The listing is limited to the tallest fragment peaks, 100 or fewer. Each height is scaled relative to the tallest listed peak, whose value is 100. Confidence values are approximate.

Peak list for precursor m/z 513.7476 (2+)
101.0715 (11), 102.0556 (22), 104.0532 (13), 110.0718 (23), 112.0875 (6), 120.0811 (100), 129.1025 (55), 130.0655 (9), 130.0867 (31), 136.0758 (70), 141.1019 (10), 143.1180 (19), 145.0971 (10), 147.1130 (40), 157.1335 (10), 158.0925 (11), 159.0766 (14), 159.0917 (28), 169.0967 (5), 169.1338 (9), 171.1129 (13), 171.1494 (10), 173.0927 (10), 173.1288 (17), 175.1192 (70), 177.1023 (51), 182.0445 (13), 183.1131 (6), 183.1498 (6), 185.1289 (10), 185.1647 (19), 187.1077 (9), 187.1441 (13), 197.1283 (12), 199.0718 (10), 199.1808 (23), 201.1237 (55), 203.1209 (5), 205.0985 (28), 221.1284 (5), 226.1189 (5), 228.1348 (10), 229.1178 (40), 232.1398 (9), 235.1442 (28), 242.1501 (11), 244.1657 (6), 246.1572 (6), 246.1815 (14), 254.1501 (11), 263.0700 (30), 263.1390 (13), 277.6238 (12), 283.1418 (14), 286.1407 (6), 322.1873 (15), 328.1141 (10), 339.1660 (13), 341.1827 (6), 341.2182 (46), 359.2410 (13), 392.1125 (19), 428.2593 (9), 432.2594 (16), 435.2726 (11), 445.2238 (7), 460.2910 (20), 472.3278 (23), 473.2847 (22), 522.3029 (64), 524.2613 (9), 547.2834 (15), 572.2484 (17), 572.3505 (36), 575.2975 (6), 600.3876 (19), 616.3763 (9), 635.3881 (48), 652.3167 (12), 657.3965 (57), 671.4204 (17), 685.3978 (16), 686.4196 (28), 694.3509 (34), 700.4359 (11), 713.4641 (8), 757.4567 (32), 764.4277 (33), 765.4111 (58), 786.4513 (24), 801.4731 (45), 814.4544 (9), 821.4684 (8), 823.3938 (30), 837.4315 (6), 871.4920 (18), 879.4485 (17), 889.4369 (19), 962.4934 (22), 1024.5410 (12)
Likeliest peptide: M(ox)DELSIFR (0.99)
Molecular formula: C44H71N11O15S
Precursor error: -4.4 ppm
Bond coverage: 6 of 7
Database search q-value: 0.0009
Source protein: Valosin-containing protein homolog (Tb10.70.1190, Q38B27)
Location: 36-43
Assignments:
175.1192 y1
322.1873 y2
435.2726 y3
522.3029 y4
635.3881 y5
764.4277 y6
263.0700 b2
392.1125 b3
158.0925 y1-NH3
199.0718 b2-CH4SO
328.1141 b3-CH4SO
102.0556 imm. E
104.0532 imm. M
112.0875 imm. R-NH3
120.0811 imm. F

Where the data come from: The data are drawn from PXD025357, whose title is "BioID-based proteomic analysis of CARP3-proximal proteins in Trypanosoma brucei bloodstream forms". This sample is of Trypanosoma brucei origin. Experimental condition: material: cells; time: bloodstream form. The protein sample was treated with trypsin for digestion. Mass spectrometer: Q Exactive. Note that fragments of known charge are reported as if singly charged.